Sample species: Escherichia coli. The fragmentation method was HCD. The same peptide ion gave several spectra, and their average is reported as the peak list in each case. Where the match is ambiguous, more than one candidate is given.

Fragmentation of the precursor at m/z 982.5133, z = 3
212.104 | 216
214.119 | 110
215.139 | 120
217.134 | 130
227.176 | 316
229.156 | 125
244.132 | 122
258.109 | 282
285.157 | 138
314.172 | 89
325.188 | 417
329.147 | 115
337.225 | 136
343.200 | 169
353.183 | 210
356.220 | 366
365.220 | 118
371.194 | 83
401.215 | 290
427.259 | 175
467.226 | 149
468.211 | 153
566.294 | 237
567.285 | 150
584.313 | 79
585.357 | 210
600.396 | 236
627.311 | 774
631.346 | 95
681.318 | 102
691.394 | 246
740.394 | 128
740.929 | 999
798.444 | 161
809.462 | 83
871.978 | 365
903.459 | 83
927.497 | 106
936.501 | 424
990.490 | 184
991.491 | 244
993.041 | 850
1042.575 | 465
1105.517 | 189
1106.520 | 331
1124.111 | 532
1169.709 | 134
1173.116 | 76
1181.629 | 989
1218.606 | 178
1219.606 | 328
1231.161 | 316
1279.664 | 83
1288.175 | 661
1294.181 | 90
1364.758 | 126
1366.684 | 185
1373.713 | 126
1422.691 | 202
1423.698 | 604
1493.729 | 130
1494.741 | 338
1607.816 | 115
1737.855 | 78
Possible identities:
1. EAGINVDYVLEFDVPDELIVDRIVGR | 0.99
Modified residues: none | Chemical formula: C132H209N33O43 | Calculated mass: 2944.5182 Da | Share of listed intensity explained: 60% | Bond coverage: 14 of 25 | Protein: Adenylate kinase (adk, P69441) | Residues: 98-123 | Protein's organism: Escherichia coli | Order not fixed by the main ion series: E1-G3, P15-D16, E17-D21, R22-R26
Labelled peaks: {"600.396": "y5", "1169.709": "y10", "585.357": "y10++", "691.394": "y12++", "740.929": "y13++", "798.444": "y14++", "871.978": "y15++", "936.501": "y16++", "993.041": "y17++", "1042.575": "y18++", "1124.111": "y19++", "1181.629": "y20++", "1231.161": "y21++", "1288.175": "y22++", "258.109": "b3", "371.194": "b4", "584.313": "b6", "1364.758": "y12-NH3", "927.497": "y16-H2O++", "1173.116": "y20-NH3++", "1279.664": "y22-NH3++", "353.183": "b4-H2O", "467.226": "b5-H2O", "468.211": "b5-NH3", "566.294": "b6-H2O", "567.285": "b6-NH3", "681.318": "b7-H2O", "343.200": "a4", "214.119": "int NV", "227.176": "int LI", "285.157": "int GIN", "329.147": "int NVD", "356.220": "int ELI"}